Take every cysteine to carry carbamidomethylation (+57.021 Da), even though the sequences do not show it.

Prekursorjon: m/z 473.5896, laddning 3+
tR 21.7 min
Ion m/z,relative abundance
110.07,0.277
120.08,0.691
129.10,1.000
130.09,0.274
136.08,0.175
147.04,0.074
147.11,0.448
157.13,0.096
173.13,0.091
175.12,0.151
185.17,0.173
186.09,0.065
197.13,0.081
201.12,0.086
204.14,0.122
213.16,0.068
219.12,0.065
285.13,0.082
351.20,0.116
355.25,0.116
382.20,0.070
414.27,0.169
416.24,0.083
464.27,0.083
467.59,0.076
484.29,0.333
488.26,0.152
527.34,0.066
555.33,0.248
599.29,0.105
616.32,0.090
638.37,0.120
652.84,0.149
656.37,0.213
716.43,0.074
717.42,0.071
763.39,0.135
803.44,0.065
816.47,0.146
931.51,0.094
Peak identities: 110.07 (imm(H)); 120.08 (b2-NH3++); 129.10 (y1-H2O); 130.09 (y1-NH3); 147.11 (y1); 204.14 (y2); 285.13 (int(HF)); 351.20 (y3); 355.25 (b3); 382.20 (y6++); 467.59 (precursor-H2O+++); 484.29 (b4); 488.26 (y4); 555.33 (b5); 599.29 (y5-NH3); 616.32 (y5); 638.37 (b6-H2O); 656.37 (b6); 763.39 (y6); 803.44 (b7); 931.51 (b8)
Potential peptides:
1. RVVEATFQHFGK [0.99]
PTMs: none | Formula: C65H99N19O17 | Calculated monoisotopic mass: 1417.7466 Da | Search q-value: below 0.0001 | Observed mass: 1417.747 Da | Residues the ladder does not order: R1-V3

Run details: Organism of origin: Arabidopsis thaliana. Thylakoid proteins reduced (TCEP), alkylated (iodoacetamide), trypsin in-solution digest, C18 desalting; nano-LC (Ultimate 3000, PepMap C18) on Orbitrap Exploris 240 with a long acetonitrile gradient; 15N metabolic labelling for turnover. Sample conditions: strain: Col-0; genotype: wild type; treatment: 15N metabolic labelling. The proteins were cleaved with trypsin. Mass spectrometer Orbitrap Exploris 240, fragmentation HCD.